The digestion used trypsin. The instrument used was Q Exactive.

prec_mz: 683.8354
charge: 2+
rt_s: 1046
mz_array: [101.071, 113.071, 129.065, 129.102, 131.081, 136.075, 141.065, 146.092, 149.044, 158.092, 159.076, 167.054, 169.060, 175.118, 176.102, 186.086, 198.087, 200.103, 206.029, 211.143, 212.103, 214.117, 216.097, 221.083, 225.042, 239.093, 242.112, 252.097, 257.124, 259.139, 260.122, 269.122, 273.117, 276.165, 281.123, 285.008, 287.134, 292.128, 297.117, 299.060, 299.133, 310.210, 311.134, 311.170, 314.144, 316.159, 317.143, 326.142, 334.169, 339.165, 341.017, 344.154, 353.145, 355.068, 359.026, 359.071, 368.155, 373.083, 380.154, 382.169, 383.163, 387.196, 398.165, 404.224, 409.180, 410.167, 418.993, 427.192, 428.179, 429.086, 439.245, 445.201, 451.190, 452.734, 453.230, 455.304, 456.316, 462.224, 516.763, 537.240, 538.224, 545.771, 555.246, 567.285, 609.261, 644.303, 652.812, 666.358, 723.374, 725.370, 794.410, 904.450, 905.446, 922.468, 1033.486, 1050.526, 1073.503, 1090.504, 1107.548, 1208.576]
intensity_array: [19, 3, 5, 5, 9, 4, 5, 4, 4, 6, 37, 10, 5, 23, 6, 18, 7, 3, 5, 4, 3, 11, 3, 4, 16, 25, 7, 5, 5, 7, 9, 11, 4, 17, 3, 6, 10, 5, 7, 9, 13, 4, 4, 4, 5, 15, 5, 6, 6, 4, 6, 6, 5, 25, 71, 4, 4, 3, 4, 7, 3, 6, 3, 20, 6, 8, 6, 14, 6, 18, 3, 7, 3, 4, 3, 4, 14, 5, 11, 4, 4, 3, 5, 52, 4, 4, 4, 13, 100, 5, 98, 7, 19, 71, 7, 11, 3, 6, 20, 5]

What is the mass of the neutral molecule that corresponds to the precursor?
1365.656 Da, found by subtracting 1.00728 from the m/z and multiplying the difference by 2.

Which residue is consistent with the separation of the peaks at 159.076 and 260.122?
The match is threonine (T): gap 101.046, residue mass 101.048.

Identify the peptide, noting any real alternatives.
- TGTGQQAGVYQTR (99%)

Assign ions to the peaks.
101.071 [imm(Q)], 129.065 [AG internal], 131.081 [a2], 136.075 [imm(Y)], 141.065 [b2-H2O], 158.092 [y1-NH3], 159.076 [b2], 175.118 [y1], 186.086 [GQ internal], 198.087 [GTG-H2O internal], 200.103 [QA internal], 216.097 [GTG internal], 242.112 [b3-H2O], 257.124 [QQ internal], 259.139 [y2-NH3], 260.122 [b3], 269.122 [TGQ-H2O internal], 276.165 [y2], 287.134 [TGQ internal], 292.128 [YQ internal], 299.133 [b4-H2O], 314.144 [GQQ internal], 317.143 [b4], 344.154 [GTGQ internal], 387.196 [y3-NH3], 404.224 [y3], 427.192 [b5-H2O], 428.179 [b5-NH3], 445.201 [b5], 452.734 [y8-H2O²⁺], 453.230 [y8-NH3²⁺], 516.763 [y9-H2O²⁺], 555.246 [b6-H2O], 567.285 [y4], 666.358 [y5], 723.374 [y6], 794.410 [y7], 904.450 [y8-H2O], 905.446 [y8-NH3], 922.468 [y8], 1050.526 [y9], 1073.503 [b11-H2O], 1107.548 [y10]

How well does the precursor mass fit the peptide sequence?
The error is -5.4 ppm relative to the theoretical m/z of 683.8391.

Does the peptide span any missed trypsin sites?
No.

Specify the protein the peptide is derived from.
Putative Lipoprotein, TraT related (NITMOv2_4833, A0A0K2GJT5), residues 193 to 205.